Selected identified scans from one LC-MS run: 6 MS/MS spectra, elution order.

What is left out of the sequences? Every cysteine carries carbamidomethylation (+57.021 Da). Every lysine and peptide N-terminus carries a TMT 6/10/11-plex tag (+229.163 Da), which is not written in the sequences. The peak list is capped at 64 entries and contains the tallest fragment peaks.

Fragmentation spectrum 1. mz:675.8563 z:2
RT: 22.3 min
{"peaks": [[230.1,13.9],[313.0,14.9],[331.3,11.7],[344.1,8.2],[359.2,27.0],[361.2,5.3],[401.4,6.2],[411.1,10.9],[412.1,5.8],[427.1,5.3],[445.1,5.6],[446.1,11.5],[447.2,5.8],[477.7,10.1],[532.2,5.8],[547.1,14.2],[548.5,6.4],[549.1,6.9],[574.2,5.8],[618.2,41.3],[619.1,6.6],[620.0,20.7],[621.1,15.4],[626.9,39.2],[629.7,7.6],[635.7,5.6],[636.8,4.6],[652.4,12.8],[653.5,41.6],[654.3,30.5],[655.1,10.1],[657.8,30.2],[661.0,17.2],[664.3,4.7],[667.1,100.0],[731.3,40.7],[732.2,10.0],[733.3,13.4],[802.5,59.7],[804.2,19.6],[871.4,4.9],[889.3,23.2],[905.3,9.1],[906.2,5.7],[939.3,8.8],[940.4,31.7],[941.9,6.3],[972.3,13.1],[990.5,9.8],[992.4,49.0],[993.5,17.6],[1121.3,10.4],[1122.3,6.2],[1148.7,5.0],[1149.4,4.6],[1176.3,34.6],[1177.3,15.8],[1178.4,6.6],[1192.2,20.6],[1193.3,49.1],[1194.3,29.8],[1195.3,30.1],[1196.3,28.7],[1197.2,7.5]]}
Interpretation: ESTALASTGER
Match confidence: firm
Assigned peaks: precursor-18^2 667.1, b(6) 802.5, y(10) 992.4, b(4) 618.2, b(5) 731.3, b(10) 1176.3, b(1) 359.2, b(7) 889.3, y(6) 620.0, y(8) 804.2, y(10) iso1 993.5, b(10) iso1 1177.3, b(3) 547.1, y(7) 733.3, b(8)-18 972.3, b(2) 446.1, b(5) iso1 732.2, b(8) 990.5, y(9) 905.3, y(3)-17 344.1, y(5) 549.1, b(4) iso1 619.1, y(5)-17 532.2, y(9) iso1 906.2, y(4)-17 445.1, y(3) 361.2, b(7)-18 871.4

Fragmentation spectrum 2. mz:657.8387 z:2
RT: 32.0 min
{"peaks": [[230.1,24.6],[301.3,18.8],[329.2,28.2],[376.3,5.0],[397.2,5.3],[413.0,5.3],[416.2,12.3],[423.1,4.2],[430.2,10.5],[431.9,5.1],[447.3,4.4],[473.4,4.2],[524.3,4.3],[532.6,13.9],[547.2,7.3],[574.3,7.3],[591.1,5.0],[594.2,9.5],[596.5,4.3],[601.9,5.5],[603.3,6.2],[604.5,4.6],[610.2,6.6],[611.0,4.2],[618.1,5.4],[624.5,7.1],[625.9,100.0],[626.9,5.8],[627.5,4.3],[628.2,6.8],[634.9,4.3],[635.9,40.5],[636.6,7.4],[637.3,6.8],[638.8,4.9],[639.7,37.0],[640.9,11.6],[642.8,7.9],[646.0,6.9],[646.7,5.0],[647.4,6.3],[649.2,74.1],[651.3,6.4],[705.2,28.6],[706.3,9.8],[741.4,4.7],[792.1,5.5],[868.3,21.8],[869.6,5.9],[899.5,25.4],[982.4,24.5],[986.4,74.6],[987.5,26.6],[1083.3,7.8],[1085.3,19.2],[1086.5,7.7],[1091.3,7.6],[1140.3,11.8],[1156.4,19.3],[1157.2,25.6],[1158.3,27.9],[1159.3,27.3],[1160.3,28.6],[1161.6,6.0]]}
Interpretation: VSGTMYNTGR
Match confidence: firm
Assigned peaks: y(9) 986.4, precursor-18^2 649.2, b(5) 705.2, b(1) 329.2, y(9) iso1 987.5, y(8) 899.5, b(7) 982.4, b(6) 868.3, a(1) 301.3, b(2) 416.2, b(9) 1140.3, y(4)-17 430.2, b(5) iso1 706.3, b(8) 1083.3, b(4) 574.3, y(5) 610.2, y(6) 741.4, y(4) 447.3, b(3) 473.4

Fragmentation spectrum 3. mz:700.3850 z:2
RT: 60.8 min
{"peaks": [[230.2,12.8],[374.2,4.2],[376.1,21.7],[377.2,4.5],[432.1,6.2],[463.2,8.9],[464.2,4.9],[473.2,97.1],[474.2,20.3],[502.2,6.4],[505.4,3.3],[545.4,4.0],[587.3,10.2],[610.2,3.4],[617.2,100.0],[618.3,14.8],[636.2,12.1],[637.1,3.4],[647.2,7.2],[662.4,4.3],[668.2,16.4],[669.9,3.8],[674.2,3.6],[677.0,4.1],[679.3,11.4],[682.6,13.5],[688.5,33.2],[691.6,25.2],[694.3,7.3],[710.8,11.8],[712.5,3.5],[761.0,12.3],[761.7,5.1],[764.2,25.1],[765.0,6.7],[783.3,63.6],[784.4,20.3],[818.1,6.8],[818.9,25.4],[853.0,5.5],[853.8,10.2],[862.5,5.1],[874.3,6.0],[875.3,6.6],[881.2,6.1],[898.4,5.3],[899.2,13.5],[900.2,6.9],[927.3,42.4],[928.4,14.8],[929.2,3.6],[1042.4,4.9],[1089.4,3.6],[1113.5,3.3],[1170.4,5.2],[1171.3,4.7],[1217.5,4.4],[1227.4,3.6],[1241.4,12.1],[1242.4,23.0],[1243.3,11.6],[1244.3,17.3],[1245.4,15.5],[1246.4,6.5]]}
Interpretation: GSQDFYPK
Match confidence: firm
Assigned peaks: b(4) 617.2, y(2) 473.2, y(4) 783.3, b(6) 927.3, b(5) 764.2, y(1) 376.1, y(4) iso1 784.4, b(6) iso1 928.4, b(4) iso1 618.3, y(3) 636.2, b(5) iso1 765.0, b(3) 502.2, y(5) 898.4, y(1) iso1 377.2, b(2) 374.2, y(3) iso1 637.1, y(7) 1113.5

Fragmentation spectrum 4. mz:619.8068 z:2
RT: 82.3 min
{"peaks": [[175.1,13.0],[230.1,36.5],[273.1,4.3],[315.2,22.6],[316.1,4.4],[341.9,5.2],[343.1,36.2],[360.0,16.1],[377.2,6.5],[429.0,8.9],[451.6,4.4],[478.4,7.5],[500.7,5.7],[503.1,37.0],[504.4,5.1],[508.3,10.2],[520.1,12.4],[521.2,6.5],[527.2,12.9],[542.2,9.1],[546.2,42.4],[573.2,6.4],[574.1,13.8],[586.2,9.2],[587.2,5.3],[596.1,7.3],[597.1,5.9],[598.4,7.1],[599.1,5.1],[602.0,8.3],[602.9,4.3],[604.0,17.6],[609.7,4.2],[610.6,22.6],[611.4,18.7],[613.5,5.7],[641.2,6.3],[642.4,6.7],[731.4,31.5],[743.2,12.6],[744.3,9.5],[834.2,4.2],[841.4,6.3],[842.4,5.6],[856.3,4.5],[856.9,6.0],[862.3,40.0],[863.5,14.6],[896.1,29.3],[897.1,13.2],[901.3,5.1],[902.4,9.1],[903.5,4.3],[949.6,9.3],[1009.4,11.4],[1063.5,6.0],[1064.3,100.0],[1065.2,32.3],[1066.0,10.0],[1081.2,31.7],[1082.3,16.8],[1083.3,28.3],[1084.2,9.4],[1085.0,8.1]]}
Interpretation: ICDLMSDR
Match confidence: good
Assigned peaks: b(7) 1064.3, b(5) 862.3, b(2) 503.1, b(1) 343.1, b(7) iso1 1065.2, b(4) 731.4, y(7) 896.1, precursor-18^2 610.6, a(1) 315.2, b(5) iso1 863.5, y(7) iso1 897.1, y(1) 175.1, y(4) 508.3, y(3) 377.2, y(2)-17 273.1, a(5) 834.2

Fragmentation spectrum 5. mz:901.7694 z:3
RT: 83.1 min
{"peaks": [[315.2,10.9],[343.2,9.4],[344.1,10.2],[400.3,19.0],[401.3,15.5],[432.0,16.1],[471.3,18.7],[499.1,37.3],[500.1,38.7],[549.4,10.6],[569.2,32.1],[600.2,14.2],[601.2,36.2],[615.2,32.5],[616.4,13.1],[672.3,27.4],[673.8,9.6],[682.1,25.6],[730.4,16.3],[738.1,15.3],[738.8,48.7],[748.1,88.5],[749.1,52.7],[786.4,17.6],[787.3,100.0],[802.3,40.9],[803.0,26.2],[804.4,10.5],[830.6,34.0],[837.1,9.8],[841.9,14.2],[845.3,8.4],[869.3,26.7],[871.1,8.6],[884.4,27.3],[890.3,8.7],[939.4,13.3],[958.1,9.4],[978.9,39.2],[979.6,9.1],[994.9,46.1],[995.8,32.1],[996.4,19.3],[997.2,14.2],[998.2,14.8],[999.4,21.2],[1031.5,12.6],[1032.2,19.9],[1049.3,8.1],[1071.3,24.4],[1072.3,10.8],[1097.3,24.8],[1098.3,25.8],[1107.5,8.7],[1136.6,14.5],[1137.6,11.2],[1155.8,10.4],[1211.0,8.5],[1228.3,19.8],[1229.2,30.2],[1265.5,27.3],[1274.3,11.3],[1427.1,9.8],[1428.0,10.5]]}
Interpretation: NTSSEPPEYQLMTGEQIHQER
Match confidence: firm
Assigned peaks: y(20)^3 787.3, b(5) 748.1, b(5) iso1 749.1, b(11)^2 738.8, y(16)^2 978.9, b(4)-18 601.2, y(10)^2 615.2, y(4) 569.2, y(5) 682.1, y(9) 1097.3, b(8) 1071.3, y(10) 1228.3, y(8) 996.4, y(3) 432.0, b(18)^2 1136.6, y(8) iso1 997.2, y(7) 939.4, b(8) iso1 1072.3, b(1) 344.1, b(6) 845.3

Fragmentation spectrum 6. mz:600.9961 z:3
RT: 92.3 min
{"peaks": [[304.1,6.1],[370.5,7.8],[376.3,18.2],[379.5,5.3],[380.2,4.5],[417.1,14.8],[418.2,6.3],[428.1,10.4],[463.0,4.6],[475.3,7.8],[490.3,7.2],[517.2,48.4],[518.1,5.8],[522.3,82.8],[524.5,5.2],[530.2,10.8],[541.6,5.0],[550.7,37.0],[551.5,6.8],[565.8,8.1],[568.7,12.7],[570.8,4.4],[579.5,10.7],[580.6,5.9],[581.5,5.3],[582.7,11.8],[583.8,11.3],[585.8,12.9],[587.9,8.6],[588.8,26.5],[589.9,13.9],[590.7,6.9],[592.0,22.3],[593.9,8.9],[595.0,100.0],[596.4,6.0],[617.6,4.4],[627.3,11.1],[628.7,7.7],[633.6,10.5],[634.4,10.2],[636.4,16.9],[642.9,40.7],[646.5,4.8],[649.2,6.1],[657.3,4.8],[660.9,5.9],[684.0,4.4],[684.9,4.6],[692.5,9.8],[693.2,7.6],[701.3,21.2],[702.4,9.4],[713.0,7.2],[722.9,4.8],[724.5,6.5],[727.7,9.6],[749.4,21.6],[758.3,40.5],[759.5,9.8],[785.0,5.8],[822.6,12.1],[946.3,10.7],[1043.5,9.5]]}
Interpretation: STVPSGPPM(+15.99)TAILER
Match confidence: firm
Assigned peaks: precursor-18^3 595.0, y(9)^2 522.3, b(3) 517.2, y(12)^2 642.9, b(6) 758.3, y(10)^2 or b(9)^2 550.7, b(13)^2 749.4, b(5) 701.3, b(11)^2 636.4, y(3) 417.1, b(11)-18^2 627.3, y(4) 530.2, y(8) 946.3, b(7)^2 428.1, b(6) iso1 759.5, y(9) 1043.5, y(6) 702.4, y(2) 304.1, b(3) iso1 518.1

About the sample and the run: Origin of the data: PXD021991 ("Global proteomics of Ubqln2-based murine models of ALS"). The study's record names Homo sapiens and Mus musculus. The study asks how loss or mutation of the proteasome shuttle UBQLN2, linked to familial ALS/FTD, changes the proteome of mouse neural tissue. This dataset is one TMT10-plex of hippocampus from Ubqln2 knockout and wild-type littermate male mice. It was split into 12 high-pH reversed-phase fractions, each analysed by SPS-MS3. The sample: material: hippocampus; tmt channels: Ubqln2 knockout and wild type littermates mixed; method: TMT10-plex SPS-MS3, Orbitrap Fusion; fraction: 6. The enzyme used for digestion was trypsin. Fragmentation by CID. Low-resolution MS/MS; allow 0.5 m/z on fragment masses.